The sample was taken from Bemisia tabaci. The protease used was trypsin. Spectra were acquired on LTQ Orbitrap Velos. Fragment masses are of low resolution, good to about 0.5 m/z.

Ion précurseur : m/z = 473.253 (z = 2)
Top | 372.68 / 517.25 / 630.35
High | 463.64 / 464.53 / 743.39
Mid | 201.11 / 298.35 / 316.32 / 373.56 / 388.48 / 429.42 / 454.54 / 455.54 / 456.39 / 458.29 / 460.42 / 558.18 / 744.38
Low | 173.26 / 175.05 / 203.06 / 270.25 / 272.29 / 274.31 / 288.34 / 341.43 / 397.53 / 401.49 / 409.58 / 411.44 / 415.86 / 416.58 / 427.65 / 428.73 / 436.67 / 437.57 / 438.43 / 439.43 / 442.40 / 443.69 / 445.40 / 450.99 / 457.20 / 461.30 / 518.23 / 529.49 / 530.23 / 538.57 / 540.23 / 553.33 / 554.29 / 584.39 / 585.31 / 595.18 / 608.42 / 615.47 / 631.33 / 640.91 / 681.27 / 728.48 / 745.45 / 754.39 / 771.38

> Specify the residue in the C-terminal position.
Arginine, i.e. R.

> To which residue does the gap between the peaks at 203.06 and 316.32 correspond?
Gap: 113.26 | Match: leucine or isoleucine (L/I) | Residue mass: 113.08

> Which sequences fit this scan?
DSLLENVR [0.99]

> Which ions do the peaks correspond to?
mz,ion
388.48,y3
517.25,y4
630.35,y5
743.39,y6
372.68,y6^2
415.86,y7^2
203.06,b2
316.32,b3
429.42,b4
558.18,b5
771.38,b7
298.35,b3-H2O
540.23,b5-H2O
464.53,p-H2O^2
518.23,y4 M+1
631.33,y5 M+1
744.38,y6 M+1